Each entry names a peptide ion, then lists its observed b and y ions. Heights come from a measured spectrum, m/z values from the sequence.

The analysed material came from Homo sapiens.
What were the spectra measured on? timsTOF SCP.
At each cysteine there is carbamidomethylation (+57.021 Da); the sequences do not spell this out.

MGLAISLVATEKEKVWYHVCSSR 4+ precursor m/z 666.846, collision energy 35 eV
302.153	74	b3
349.183	85	y3
373.190	100	b4
454.706	72	y7++
509.214	51	y4
597.280	68	y9++
608.282	77	y5
725.848	72	y11++
745.341	83	y6
785.459	87	b8
856.496	52	b9
908.404	96	y7
940.460	81	y15++
989.994	72	y16++
1046.536	78	y17++
1090.052	57	y18++
1094.484	80	y8
1245.630	54	b22++

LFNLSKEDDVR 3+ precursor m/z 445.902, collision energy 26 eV
274.187	82	y2
317.146	16	y5++
375.203	17	b3
381.193	47	y6++
389.214	33	y3
424.709	48	y7++
481.251	28	y8++
504.241	43	y4
538.273	74	y9++
611.807	52	y10++
633.284	100	y5
761.379	52	y6
848.411	42	y7
961.495	31	y8

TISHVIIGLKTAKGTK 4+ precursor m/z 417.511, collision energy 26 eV
215.139	17	b2
305.182	100	y3
423.774	49	y8++
433.277	32	y4
439.230	46	b4
452.285	27	y9++
508.827	22	y10++
538.298	11	b5
565.369	39	y11++
605.362	26	y6
614.903	25	y12++
726.948	28	y14++
733.457	15	y7

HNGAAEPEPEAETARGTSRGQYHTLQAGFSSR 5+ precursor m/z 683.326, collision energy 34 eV
262.151	56	y2
309.131	44	b3
339.154	100	b7++
349.183	65	y3
376.688	61	y7++
380.168	59	b4
451.205	83	b5
452.201	43	b9++
496.251	36	y4
552.241	34	b11++
553.273	88	y5
580.247	100	b6
624.310	42	y6
667.286	53	b13++
677.300	34	b7
752.369	37	y7
806.343	22	b8
865.453	55	y8
926.956	48	y17++
1032.438	22	b10
1103.475	49	b11

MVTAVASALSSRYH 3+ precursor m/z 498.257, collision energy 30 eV
231.116	44	b2
319.140	66	y2
325.156	54	y5++
332.164	49	b3
381.698	69	y6++
403.201	36	b4
460.733	51	y8++
475.241	53	y3
496.251	7	y9++
502.269	52	b5
545.786	47	y10++
562.273	38	y4
573.307	31	b6
631.828	52	y12++
649.305	69	y5
762.389	92	y6
833.426	69	y7
920.458	100	y8
991.496	43	y9
1090.564	41	y10

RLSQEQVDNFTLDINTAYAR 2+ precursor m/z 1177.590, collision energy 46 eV
270.192	100	b2
485.283	11	b4
581.304	25	y5
614.326	60	b5
695.347	29	y6
808.431	39	y7
956.480	21	b8

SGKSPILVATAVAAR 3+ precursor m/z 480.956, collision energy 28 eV
229.124	18	b5++
273.156	18	b3
317.193	3	y3
342.208	23	b7++
360.188	29	b4
416.262	20	y4
427.261	12	b9++
436.272	12	y9++
457.241	26	b5
487.299	20	y5
541.340	8	y11++
570.325	29	b6
588.346	100	y6
598.356	6	b13++
659.383	20	y7
683.409	20	b7
758.452	20	y8
782.477	13	b8
853.514	2	b9
871.536	19	y9

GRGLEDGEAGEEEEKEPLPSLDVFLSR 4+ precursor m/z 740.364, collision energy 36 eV
271.151	68	b3
375.235	77	y3
384.235	43	b4
407.688	49	b8++
425.245	79	y7++
443.207	29	b9++
471.717	94	b10++
517.287	92	y9++
522.303	49	y4
600.760	98	b12++
621.372	84	y5
628.305	44	b6
685.326	44	b7
736.399	56	y6
750.925	84	y13++
814.369	63	b8
849.483	78	y7
858.371	100	b16++
879.967	54	y15++
885.406	39	b9
936.515	59	y8
942.428	47	b10
944.489	94	y16++
963.440	62	b18++
1033.568	53	y9
1071.470	9	b11

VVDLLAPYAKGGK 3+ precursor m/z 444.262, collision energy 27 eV
261.156	56	y3
314.171	100	b3
389.251	59	y4
460.288	74	y5
616.356	85	y12++
623.351	59	y6
720.404	63	y7
791.441	82	y8
904.525	55	y9

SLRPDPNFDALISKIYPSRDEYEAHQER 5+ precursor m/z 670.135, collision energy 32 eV
320.662	41	y5++
333.682	34	b6++
357.224	35	b3
385.183	30	y6++
432.220	23	y3
464.238	52	b8++
521.751	49	b9++
569.279	28	y4
569.304	100	b5
640.316	5	y5
666.357	30	b6
666.800	43	y10++
670.354	86	b12++
710.316	65	y11++
758.842	85	y12++
769.359	6	y6
780.400	28	b7
840.374	52	y13++
896.916	5	y14++
927.468	13	b8
960.964	56	y15++
1004.480	13	y16++
1042.495	21	b9
1061.465	5	y8
1226.616	15	b11

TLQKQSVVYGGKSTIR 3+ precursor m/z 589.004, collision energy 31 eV
215.139	19	b2
288.203	22	y2
300.179	41	b5++
302.692	25	y5++
331.203	44	y6++
343.198	29	b3
343.695	75	b6++
359.714	100	y7++
389.251	31	y3
441.246	55	y8++
471.293	28	b4
476.283	33	y4
490.780	35	y9++
524.295	10	b9++
540.314	46	y10++
581.317	17	b11++
583.830	29	y11++
599.351	22	b5
604.378	16	y5
645.364	13	b12++
647.859	22	y12++
661.399	17	y6
686.383	36	b6
711.907	30	y13++
718.421	84	y7
739.404	4	b14++
775.936	31	y14++
785.452	4	b7
881.484	37	y8
884.520	32	b8
980.552	16	y9
1166.653	9	y11
1294.711	16	y12

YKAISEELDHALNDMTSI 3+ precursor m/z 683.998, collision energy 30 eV
219.134	63	y2
292.166	49	b2
320.182	72	y3
363.203	63	b3
411.206	76	b7++
476.287	37	b4
593.791	61	b10++
685.851	37	b12++
742.873	26	b13++
793.376	46	y7
800.386	100	b14++
864.413	89	y8
865.906	43	b15++
916.430	89	b16++
959.946	46	b17++